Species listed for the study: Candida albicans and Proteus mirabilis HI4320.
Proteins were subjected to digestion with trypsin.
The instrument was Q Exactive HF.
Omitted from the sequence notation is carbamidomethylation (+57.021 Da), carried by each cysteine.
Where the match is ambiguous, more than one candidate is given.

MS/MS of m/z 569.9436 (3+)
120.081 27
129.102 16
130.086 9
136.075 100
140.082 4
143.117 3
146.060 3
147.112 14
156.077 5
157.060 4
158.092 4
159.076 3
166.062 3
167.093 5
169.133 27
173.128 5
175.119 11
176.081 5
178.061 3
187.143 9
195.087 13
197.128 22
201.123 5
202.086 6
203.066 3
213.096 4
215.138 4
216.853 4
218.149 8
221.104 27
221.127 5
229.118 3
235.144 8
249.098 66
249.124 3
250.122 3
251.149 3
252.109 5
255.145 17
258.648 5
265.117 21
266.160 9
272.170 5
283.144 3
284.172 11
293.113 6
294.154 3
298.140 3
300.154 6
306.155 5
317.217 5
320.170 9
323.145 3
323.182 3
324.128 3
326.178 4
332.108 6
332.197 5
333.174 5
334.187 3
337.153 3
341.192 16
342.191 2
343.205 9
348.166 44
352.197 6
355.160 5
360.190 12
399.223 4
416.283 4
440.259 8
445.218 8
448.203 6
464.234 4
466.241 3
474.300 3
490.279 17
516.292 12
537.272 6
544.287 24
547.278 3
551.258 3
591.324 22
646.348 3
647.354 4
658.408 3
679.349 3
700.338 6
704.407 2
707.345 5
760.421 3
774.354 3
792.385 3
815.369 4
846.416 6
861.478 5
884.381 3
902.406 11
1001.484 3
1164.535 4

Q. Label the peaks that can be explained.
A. 136.075 = Y immonium, 249.098 = b2, 348.166 = b3, 221.104 = a2, 169.133 = internal VP-CO, 544.287 = b5, 197.128 = internal VP, 129.102 = y1-H2O, 341.192 = y3, 147.112 = y1, 195.087 = internal GH, 516.292 = a5, 360.190 = internal PVY, 902.406 = y8, 284.172 = y2, 130.086 = y1-NH3, 266.160 = y2-H2O, 320.170 = a3, 445.218 = b4, 440.259 = y4, 332.108 = internal SDE, 700.338 = y6, 707.345 = b6, 167.093 = internal GH-CO, 1164.535 = y10, 815.369 = y7, 203.066 = internal SD, 334.187 = internal HVP, 323.182 = y3-H2O, 294.154 = internal VGH

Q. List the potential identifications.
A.
1. (-17.03)-QHVPVYVSDEMVGHK - almost certain
Further peaks fit a co-eluting peptide: TIHNAVEIQHADNQLTFAPR, 4+, precursor 569.55. Ions: 175.119 = y1, 215.138 = b2, 272.170 = y2, 343.205 = y3, 352.197 = b3, 466.241 = b4, 490.279 = y4, 591.324 = y5, 704.407 = y6